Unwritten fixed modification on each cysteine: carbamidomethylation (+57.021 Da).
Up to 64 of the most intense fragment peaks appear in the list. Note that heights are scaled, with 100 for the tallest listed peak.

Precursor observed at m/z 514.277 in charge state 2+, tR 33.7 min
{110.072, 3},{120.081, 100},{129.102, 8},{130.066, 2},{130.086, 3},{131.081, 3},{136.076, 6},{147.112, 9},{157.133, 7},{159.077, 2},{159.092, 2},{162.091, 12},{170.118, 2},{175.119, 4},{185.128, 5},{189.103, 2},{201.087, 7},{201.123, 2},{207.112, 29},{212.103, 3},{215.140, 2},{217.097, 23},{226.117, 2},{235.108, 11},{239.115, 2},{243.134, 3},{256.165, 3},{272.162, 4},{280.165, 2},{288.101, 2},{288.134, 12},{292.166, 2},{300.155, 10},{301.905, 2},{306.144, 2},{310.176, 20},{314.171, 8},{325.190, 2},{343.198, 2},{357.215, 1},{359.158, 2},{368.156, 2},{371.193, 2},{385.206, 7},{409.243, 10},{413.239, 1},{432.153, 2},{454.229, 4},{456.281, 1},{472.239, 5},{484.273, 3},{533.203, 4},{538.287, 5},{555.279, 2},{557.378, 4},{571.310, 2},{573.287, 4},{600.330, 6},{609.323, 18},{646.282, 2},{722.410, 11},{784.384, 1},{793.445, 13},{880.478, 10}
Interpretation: FSAIAEVYK
Confidence: high
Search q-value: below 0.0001
Observed mass: 1026.539 Da
Order taken from the database: none
Fragment ions:
{110.072, 3} none,{120.081, 100} Imm-F,{129.102, 8} y1-H2O,{130.066, 2} none,{130.086, 3} y1-NH3,{131.081, 3} int. SA-CO,{136.076, 6} Imm-Y,{147.112, 9} y1,{157.133, 7} int. AI-CO,{159.077, 2} int. SA,{159.092, 2} none,{162.091, 12} none,{170.118, 2} none,{175.119, 4} none,{185.128, 5} int. AI,{189.103, 2} none,{201.087, 7} int. AE,{201.123, 2} none,{207.112, 29} a2,{212.103, 3} none,{215.140, 2} none,{217.097, 23} b2-H2O,{226.117, 2} none,{235.108, 11} b2,{239.115, 2} none,{243.134, 3} none,{256.165, 3} int. AIA,{272.162, 4} int. SAI,{280.165, 2} none,{288.101, 2} none,{288.134, 12} b3-H2O,{292.166, 2} y2-H2O,{300.155, 10} int. AEV,{301.905, 2} none,{306.144, 2} b3,{310.176, 20} y2,{314.171, 8} int. IAE,{325.190, 2} none,{343.198, 2} int. SAIA,{357.215, 1} none,{359.158, 2} none,{368.156, 2} none,{371.193, 2} none,{385.206, 7} int. AIAE,{409.243, 10} y3,{413.239, 1} int. IAEV,{432.153, 2} none,{454.229, 4} none,{456.281, 1} none,{472.239, 5} none,{484.273, 3} none,{533.203, 4} none,{538.287, 5} y4,{555.279, 2} none,{557.378, 4} none,{571.310, 2} none,{573.287, 4} none,{600.330, 6} none,{609.323, 18} y5,{646.282, 2} none,{722.410, 11} y6,{784.384, 1} none,{793.445, 13} y7,{880.478, 10} y8

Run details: Protease: trypsin. MS instrument: Q Exactive | fragmentation: HCD.